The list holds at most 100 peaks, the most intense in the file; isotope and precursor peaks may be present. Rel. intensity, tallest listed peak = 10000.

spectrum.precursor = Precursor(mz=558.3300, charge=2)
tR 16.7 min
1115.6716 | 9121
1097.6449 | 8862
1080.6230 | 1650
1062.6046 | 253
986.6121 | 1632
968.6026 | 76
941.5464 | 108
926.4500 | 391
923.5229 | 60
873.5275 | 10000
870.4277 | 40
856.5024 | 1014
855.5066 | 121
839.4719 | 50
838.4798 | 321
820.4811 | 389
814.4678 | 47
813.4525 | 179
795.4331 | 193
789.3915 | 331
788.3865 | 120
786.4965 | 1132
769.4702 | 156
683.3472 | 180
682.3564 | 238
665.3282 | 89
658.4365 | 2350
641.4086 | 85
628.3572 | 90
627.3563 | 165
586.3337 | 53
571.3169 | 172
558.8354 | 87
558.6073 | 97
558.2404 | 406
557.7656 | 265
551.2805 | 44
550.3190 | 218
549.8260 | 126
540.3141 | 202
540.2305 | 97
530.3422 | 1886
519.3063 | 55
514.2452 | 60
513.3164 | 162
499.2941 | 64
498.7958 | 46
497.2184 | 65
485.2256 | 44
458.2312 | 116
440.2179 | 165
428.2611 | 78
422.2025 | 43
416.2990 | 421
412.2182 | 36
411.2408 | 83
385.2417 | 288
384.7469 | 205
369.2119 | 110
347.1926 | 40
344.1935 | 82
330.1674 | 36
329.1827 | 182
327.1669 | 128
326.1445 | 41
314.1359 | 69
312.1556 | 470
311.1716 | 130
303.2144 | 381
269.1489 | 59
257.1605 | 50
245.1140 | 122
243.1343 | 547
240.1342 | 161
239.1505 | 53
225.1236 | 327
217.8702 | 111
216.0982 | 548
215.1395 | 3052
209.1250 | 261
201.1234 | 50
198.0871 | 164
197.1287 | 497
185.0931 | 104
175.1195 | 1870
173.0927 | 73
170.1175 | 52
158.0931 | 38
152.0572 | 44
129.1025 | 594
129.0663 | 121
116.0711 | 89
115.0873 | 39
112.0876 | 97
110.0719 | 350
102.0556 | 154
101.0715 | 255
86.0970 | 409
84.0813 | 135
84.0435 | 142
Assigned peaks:
175.12  y1 +R
303.21  y2 +K
416.30  y3 +I
530.34  y4 +N
658.44  y5 +K
786.50  y6 +Q
873.53  y7 +S
986.61  y8 +I
243.13  b2 +EI
330.17  b3 +S
813.45  b7
941.55  b8 +K
158.09  y1-NH3
513.32  y4-NH3
257.16  y4-NH3 2+
641.41  y5-NH3
769.47  y6-NH3
385.24  y6-NH3 2+
856.50  y7-NH3
428.26  y7-H2O 2+
968.60  y8-H2O
225.12  b2-H2O
312.16  b3-H2O
440.22  b4-H2O
682.36  b6-H2O
795.43  b7-H2O
102.06  a1
215.14  a2
198.09  int. SQ-H2O
201.12  int. IS
216.10  int. SQ
311.17  int. ISQ-H2O
329.18  int. ISQ
344.19  int. SQK
84.04  immonium E-H2O
84.08  immonium K-NH3
86.10  immonium L/I
101.07  immonium Q
112.09  immonium R-NH3
Putative IDs:
1. EISQKNIKR (very high)
Monoisotopic mass: 1114.6459 Da
Mass error: -0.4 ppm
Intensity explained: 51%
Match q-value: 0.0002
Protein's organism: Homo sapiens
Precursor neutral mass: 1114.645 Da
Stretches of unproven order: none

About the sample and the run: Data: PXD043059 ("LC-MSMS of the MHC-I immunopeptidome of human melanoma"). In terms of species, the sample is from Homo sapiens. The sample: extract: MHC class I immunoprecipitated peptides. No digest: the peptides were measured without adding a protease. MS/MS acquired on orbitrap.